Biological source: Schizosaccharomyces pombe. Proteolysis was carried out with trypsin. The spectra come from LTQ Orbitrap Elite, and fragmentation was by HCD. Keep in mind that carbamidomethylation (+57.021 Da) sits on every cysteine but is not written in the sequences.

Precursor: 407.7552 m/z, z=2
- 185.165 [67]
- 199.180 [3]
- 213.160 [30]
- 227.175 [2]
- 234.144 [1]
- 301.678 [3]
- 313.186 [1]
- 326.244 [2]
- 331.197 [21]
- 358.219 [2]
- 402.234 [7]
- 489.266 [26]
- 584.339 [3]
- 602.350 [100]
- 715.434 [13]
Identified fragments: 234.144 y2+ +SK, 331.197 y3+ +P, 402.234 y4+ +A, 489.266 y5+ +S, 602.350 y6+ +I, 301.678 y6++, 715.434 y7+ +I, 358.219 y7++, 213.160 b2+ +VI, 326.244 b3+ +I, 313.186 y3-H2O+, 584.339 y6-H2O+, 185.165 a2+, 199.180 internal-II-CO, 227.175 internal-II
Top candidate: VIISAPSK
Match confidence: very high, 99%
Modified residues: none | Formula: C37H67N9O11 | Error: -0.2 ppm | Bond coverage: 6 of 7 | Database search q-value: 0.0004 | Observed mass: 813.496 Da | Order taken from the database: S7-K8